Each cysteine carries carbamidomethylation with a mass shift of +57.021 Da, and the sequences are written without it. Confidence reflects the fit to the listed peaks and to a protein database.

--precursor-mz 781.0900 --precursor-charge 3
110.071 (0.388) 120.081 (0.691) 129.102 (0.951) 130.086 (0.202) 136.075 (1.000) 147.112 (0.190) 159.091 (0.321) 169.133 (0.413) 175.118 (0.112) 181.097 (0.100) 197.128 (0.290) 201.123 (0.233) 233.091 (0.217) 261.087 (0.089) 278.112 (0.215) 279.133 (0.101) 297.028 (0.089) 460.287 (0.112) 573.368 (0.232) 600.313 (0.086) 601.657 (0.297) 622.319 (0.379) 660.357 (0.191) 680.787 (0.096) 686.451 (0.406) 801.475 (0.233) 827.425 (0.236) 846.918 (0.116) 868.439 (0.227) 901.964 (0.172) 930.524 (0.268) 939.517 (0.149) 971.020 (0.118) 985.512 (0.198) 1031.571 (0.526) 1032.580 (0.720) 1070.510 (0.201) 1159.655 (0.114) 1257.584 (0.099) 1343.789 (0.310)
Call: YNGGAGVQHIALKTEDIITAIR selected as M+1 75%; else YNGGAGVQ[Deamidated]HIALKTEDIITAIR 15%
Protein match: 4-hydroxyphenylpyruvate dioxygenase (HPD, P32754) | Species: Homo sapiens
Labelled peaks for the first candidate:
110.071 (0.388) [imm. H] 120.081 (0.691) [?] 129.102 (0.951) [?] 130.086 (0.202) [?] 136.075 (1.000) [imm. Y] 147.112 (0.190) [?] 159.091 (0.321) [?] 169.133 (0.413) [?] 175.118 (0.112) [y1] 181.097 (0.100) [?] 197.128 (0.290) [?] 201.123 (0.233) [?] 233.091 (0.217) [?] 261.087 (0.089) [b2-17] 278.112 (0.215) [b2] 279.133 (0.101) [?] 297.028 (0.089) [?] 460.287 (0.112) [y4] 573.368 (0.232) [y5] 600.313 (0.086) [?] 601.657 (0.297) [?] 622.319 (0.379) [?] 660.357 (0.191) [?] 680.787 (0.096) [?] 686.451 (0.406) [y6] 801.475 (0.233) [y7] 827.425 (0.236) [?] 846.918 (0.116) [?] 868.439 (0.227) [?] 901.964 (0.172) [?] 930.524 (0.268) [y8] 939.517 (0.149) [?] 971.020 (0.118) [?] 985.512 (0.198) [?] 1031.571 (0.526) [y9] 1032.580 (0.720) [y9 M+1] 1070.510 (0.201) [?] 1159.655 (0.114) [y10] 1257.584 (0.099) [?] 1343.789 (0.310) [y12]

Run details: This sample is of Homo sapiens origin. The technique used to fragment the peptides was HCD.